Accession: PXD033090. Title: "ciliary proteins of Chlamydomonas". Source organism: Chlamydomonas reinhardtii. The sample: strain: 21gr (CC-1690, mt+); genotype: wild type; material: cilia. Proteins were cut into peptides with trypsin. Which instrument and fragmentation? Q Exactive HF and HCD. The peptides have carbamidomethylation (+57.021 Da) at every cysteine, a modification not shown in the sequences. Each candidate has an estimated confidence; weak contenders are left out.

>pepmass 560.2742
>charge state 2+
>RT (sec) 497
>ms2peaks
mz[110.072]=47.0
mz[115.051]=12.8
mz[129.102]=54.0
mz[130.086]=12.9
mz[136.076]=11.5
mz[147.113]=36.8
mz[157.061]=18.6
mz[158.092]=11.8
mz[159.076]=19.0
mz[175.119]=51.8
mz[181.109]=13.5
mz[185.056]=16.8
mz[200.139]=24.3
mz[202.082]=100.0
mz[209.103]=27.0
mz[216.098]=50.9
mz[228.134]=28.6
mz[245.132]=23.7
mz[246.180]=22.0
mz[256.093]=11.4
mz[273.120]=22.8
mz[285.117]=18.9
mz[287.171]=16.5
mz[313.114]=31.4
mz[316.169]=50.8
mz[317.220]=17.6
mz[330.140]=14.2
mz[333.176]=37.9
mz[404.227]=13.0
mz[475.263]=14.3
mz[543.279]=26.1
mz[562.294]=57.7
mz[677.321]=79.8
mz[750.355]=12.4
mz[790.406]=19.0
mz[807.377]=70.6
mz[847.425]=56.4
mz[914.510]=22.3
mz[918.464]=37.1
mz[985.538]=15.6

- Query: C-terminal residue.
  R (arginine).

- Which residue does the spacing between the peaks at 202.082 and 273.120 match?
  The residue matching the gap of 71.038 is alanine (A), residue mass 71.037.

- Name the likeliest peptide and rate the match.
  SNAGLDSASAAR, probability 0.99

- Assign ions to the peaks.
  y1	175.12
y4	404.23
y5	475.26
y6	562.29
y7	677.32
y8	790.41
y9	847.43
y10	918.46
b2	202.08
b3	273.12
b4	330.14
y1-NH3	158.09
b2-NH3	185.06
b3-NH3	256.09
b4-NH3	313.11
internal SA	159.08

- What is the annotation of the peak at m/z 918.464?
  m/z 918.464 is identified as y10, representing the last 10 residues (AGLDSASAAR), charge 1+.